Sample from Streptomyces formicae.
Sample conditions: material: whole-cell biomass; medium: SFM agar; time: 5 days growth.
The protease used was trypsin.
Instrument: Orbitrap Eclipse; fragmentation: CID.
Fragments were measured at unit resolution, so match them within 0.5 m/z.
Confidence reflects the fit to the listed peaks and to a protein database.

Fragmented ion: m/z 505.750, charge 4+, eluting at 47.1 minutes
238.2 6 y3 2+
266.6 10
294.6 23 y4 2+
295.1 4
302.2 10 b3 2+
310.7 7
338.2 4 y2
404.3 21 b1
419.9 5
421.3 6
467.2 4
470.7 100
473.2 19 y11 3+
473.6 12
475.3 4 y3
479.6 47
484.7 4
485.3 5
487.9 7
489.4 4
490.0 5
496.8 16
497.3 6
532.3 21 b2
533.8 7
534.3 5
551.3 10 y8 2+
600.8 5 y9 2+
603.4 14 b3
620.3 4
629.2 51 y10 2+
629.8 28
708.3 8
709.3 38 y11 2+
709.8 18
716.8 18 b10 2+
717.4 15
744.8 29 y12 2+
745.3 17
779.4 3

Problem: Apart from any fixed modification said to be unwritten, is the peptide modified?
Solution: Yes, record a TMTpro tag on the N-terminus, carbamidomethylation on C4 and carbamidomethylation on C7.

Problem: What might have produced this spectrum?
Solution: (tmtpro)-VQAC(cam)GVC(cam)HTDLHYR 99%

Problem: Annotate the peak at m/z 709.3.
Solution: At m/z 709.3: y11 2+, corresponding to the last 11 residues (CGVCHTDLHYR), charge 2+.